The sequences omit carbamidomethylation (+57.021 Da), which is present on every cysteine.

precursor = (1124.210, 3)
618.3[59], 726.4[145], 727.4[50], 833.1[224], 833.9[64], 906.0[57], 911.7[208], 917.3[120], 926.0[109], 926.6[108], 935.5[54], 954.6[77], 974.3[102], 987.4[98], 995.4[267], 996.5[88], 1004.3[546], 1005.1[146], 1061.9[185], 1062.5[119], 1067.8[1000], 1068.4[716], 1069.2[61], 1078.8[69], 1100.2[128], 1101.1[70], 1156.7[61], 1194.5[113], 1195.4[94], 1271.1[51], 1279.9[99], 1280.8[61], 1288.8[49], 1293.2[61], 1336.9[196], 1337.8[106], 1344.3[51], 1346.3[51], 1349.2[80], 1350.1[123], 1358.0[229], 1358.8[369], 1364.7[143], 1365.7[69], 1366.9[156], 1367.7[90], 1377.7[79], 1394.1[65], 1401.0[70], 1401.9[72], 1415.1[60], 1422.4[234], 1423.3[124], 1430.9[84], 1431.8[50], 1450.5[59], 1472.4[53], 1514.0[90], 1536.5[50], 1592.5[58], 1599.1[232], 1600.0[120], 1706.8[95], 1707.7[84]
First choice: GIP(+15.99)GAVGAP(+15.99)GPAGASGDRGEAGAAGPSGPAGPRGSP(+15.99)GER
Reliability: outside chance
Measured neutral mass: 3369.608 Da
Fragment annotation:
618.3[59] y6, 726.4[145] unassigned, 727.4[50] unassigned, 833.1[224] y19++, 833.9[64] unassigned, 906.0[57] unassigned, 911.7[208] y31+++, 917.3[120] unassigned, 926.0[109] y21++, 926.6[108] unassigned, 935.5[54] unassigned, 954.6[77] unassigned, 974.3[102] unassigned, 987.4[98] y34+++, 995.4[267] unassigned, 996.5[88] unassigned, 1004.3[546] y22++, 1005.1[146] unassigned, 1061.9[185] y23++ or y37-H2O+++, 1062.5[119] unassigned, 1067.8[1000] y37+++, 1068.4[716] unassigned, 1069.2[61] unassigned, 1078.8[69] unassigned, 1100.2[128] unassigned, 1101.1[70] unassigned, 1156.7[61] unassigned, 1194.5[113] unassigned, 1195.4[94] unassigned, 1271.1[51] unassigned, 1279.9[99] unassigned, 1280.8[61] unassigned, 1288.8[49] unassigned, 1293.2[61] unassigned, 1336.9[196] unassigned, 1337.8[106] unassigned, 1344.3[51] unassigned, 1346.3[51] unassigned, 1349.2[80] unassigned, 1350.1[123] unassigned, 1358.0[229] unassigned, 1358.8[369] unassigned, 1364.7[143] b17, 1365.7[69] b17 M+1, 1366.9[156] y31++, 1367.7[90] unassigned, 1377.7[79] unassigned, 1394.1[65] unassigned, 1401.0[70] unassigned, 1401.9[72] unassigned, 1415.1[60] unassigned, 1422.4[234] unassigned, 1423.3[124] unassigned, 1430.9[84] y33++, 1431.8[50] unassigned, 1450.5[59] unassigned, 1472.4[53] unassigned, 1514.0[90] unassigned, 1536.5[50] unassigned, 1592.5[58] unassigned, 1599.1[232] b38++, 1600.0[120] unassigned, 1706.8[95] b20, 1707.7[84] b20 M+1

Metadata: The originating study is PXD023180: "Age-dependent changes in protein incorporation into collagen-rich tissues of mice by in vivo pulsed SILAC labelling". Sample organism: Mus musculus. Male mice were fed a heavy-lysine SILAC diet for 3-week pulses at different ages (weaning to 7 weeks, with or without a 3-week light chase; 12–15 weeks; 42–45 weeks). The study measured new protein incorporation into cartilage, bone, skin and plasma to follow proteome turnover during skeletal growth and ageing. The sample: treatment: pulsed SILAC heavy lysine diet. Digestion: trypsin. Dissociation method: CID. Fragment tolerance: 0.5 m/z.